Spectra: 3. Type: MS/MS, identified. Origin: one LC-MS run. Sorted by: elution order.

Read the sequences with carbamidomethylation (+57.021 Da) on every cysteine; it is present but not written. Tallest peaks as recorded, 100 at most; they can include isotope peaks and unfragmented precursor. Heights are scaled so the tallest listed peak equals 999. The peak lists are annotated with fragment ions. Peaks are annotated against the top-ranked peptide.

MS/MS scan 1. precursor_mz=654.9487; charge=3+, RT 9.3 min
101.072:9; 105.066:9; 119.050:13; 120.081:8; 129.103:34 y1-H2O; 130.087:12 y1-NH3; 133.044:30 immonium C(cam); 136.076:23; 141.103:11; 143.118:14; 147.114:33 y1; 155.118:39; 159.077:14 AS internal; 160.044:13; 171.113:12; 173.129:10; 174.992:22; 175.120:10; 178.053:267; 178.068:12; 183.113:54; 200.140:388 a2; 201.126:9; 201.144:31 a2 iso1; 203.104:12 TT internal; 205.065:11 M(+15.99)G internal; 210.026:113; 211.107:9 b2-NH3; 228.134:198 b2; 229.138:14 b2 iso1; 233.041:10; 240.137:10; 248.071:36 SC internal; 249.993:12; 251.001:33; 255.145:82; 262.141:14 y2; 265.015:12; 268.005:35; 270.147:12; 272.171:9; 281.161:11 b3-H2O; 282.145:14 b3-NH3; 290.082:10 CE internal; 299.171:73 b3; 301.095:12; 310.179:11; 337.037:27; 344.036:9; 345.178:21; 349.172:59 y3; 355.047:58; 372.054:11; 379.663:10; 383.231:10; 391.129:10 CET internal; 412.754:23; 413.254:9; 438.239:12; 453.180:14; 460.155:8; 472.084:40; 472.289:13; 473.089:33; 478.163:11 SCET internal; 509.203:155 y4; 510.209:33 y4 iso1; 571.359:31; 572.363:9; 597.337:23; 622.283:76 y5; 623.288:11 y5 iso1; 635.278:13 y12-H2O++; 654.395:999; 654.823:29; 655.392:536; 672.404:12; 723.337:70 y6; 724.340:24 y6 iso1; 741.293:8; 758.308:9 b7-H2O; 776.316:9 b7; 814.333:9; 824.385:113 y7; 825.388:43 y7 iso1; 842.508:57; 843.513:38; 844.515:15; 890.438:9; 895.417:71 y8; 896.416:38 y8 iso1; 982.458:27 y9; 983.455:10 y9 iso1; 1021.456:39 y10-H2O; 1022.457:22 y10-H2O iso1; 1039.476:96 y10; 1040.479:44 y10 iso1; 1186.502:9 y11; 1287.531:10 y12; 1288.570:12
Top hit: NLASCETM(+15.99)GSATTICSDK isolated at M+1 99%
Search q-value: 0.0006
Measured neutral mass: 1961.824 Da (M+1 peak)

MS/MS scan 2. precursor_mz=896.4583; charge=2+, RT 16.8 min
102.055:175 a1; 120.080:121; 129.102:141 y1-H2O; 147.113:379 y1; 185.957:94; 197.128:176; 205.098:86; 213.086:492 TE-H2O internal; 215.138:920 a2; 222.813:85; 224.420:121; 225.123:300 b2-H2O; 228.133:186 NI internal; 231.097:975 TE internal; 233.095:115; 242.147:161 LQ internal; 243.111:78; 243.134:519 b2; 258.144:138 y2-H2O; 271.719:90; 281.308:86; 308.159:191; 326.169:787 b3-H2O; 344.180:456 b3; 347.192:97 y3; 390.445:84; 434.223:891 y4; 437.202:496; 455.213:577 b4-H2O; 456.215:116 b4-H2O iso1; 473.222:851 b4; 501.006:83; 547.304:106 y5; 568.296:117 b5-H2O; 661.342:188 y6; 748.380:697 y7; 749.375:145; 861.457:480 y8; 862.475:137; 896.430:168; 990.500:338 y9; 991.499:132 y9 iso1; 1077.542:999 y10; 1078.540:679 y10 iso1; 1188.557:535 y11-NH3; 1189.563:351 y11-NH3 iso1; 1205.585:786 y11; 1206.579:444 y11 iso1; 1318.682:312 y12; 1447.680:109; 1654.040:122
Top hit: EITELQSELSNISAEK isolated at M+1 99%
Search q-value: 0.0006
Measured neutral mass: 1790.902 Da (M+1 peak)

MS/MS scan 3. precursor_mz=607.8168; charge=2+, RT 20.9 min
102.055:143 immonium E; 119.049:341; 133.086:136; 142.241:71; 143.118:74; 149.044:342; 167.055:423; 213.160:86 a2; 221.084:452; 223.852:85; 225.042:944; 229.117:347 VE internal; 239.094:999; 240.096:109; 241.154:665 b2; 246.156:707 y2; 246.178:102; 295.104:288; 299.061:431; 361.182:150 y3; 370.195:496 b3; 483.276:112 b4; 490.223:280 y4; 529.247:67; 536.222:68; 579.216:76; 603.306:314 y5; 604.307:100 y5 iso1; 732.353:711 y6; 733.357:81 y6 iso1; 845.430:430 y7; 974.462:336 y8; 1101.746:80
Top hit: (+27.99)-LVELELEDAR 85%
Mass error: +0.0 ppm
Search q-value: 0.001
Measured neutral mass: 1213.619 Da

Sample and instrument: Species listed for the study: Dictyostelium discoideum and Salmonella enterica subsp. enterica serovar Typhimurium str. 14028S. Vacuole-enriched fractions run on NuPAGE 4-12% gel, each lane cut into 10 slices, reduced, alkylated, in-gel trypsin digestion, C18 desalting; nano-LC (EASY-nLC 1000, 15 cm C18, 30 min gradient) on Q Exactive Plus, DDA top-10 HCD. Recorded for this sample: fraction: gel slice 1. Digestion of the proteins employed trypsin. Note that fragmentation was by HCD.